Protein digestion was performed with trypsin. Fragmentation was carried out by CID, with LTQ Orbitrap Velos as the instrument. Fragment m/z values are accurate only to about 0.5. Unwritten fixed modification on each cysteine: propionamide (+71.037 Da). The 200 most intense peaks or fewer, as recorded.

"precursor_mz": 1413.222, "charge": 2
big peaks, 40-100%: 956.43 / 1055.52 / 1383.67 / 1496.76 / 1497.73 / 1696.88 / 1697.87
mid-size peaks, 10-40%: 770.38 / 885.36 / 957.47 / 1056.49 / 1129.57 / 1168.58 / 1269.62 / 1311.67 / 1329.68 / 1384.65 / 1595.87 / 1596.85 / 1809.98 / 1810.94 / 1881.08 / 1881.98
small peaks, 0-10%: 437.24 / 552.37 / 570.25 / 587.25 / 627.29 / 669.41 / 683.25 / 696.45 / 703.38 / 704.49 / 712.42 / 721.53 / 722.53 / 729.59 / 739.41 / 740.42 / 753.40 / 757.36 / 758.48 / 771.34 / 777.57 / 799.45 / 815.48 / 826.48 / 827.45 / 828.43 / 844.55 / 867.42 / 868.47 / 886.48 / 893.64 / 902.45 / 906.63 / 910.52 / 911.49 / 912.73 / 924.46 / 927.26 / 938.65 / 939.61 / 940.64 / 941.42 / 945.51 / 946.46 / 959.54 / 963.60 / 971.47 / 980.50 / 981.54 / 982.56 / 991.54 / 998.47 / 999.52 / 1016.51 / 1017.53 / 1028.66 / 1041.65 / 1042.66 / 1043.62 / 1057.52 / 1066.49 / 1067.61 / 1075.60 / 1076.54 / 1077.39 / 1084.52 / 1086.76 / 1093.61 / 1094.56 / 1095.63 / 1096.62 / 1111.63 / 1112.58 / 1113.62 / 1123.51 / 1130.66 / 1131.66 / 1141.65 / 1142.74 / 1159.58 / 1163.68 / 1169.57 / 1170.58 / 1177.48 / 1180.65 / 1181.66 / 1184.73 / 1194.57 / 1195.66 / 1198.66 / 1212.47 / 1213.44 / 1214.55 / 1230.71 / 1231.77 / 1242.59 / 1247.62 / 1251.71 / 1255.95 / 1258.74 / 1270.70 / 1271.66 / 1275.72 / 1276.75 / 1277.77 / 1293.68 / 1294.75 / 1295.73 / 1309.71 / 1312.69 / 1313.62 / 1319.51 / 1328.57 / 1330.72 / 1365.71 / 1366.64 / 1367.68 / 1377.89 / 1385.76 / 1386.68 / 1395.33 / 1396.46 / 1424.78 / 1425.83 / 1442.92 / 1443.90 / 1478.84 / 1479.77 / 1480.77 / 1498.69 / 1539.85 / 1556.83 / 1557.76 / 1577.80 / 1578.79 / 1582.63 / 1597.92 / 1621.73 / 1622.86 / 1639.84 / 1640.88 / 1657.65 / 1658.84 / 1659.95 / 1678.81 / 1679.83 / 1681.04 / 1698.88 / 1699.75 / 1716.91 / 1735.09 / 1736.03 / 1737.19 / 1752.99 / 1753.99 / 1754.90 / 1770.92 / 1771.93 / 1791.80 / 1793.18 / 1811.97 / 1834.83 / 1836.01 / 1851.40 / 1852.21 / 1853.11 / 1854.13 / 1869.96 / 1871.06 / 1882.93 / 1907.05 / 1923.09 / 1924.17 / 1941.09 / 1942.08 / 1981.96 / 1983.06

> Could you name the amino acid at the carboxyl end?
Residue: arginine (R).

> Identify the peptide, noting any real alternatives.
AVGSSQNISTAITVINTIVADSMDYVR
Conf.: high, 99%

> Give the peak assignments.
ion	m/z
y13	1496.76
y15	1696.88
y13 isotope	1497.73
y12	1383.67
y15 isotope	1697.87
y9	1055.52
y8	956.43
y12 isotope	1384.65
y14	1595.87
y16	1809.98
y6	770.38
b14-H2O	1311.67
y11	1269.62
y16 isotope	1810.94
y10	1168.58
b14	1329.68
b12	1129.57
y9 isotope	1056.49
y14 isotope	1596.85
y7	885.36
y17	1881.08
y17 isotope	1881.98
y8 isotope	957.47
b14 isotope	1330.72
b18-H2O	1752.99
y18	1981.96
b8	757.36
b12-H2O	1111.63
y10 isotope	1169.57
y18 isotope	1983.06
b19	1869.96
b12 isotope	1130.66
b11	1016.51
b18	1770.92
b19 isotope	1871.06
y11 isotope	1270.70
b13	1230.71
b15	1442.92
b8-NH3	740.42
y6 isotope	771.34
b18 isotope	1771.93
b11-H2O	998.47
y13-NH3	1479.77
y12-NH3	1366.64
b16	1556.83
y7 isotope	886.48
b17-H2O	1639.84
y13-H2O	1478.84
b15-H2O	1424.78
y12-H2O	1365.71
b20-H2O	1923.09
b8-H2O	739.41
y3	437.24
y15-H2O	1678.81
y7-H2O	867.42
y4	552.37
b8 isotope	758.48
b10	945.51
y5	683.25
b11 isotope	1017.53
y13-NH3 isotope	1480.77
y12-NH3 isotope	1367.68
y14-H2O	1577.80
b13 isotope	1231.77
b15 isotope	1443.90
b10 isotope	946.46
y7-H2O isotope	868.47
b16 isotope	1557.76

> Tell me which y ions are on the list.
y3, y4, y5, y6, y7, y8, y9, y10, y11, y12, y13, y14, y15, y16, y17 and y18.

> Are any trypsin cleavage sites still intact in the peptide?
Count: 0.

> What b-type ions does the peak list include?
b8, b10, b11, b12, b13, b14, b15, b16, b18 and b19.

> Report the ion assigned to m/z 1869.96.
The ion b19 accounts for m/z 1869.96: the first 19 residues (AVGSSQNISTAITVINTIV), charge 1+.